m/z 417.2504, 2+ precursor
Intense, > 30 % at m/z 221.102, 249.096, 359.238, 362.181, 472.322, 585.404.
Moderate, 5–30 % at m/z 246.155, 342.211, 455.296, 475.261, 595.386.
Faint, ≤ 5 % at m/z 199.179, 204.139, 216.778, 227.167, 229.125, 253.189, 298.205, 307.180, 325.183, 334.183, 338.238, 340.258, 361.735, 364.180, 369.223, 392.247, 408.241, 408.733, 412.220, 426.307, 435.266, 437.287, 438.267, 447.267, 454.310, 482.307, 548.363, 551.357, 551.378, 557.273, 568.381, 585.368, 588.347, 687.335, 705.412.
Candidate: (-18.01)-EHLLLAR
Probability: 0.90
Theoretical neutral mass: 832.4919 Da
Share of listed intensity explained: 90%
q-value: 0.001
Source protein: Elongation factor Tu, mitochondrial (TUFM, P49411)
Residues: 166-172
Neutral mass: 832.486 Da
Fragment matches:
221.10  a2
229.13  y2-17
246.16  y2
249.10  b2
334.18  a3
340.26  int(LLL)
342.21  y3-17
359.24  y3
361.74  y6(2+)
362.18  b3
408.73  p-17(2+)
447.27  a4
454.31  y4-18
455.30  y4-17
472.32  y4
475.26  b4
568.38  y5-17
585.40  y5
588.35  b5

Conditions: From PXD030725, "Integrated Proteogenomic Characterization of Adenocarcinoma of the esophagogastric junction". This one is from Homo sapiens. Sample details: material: esophagogastric junction tissue. Digestion: trypsin. The experiment used autoflex as its mass spectrometer.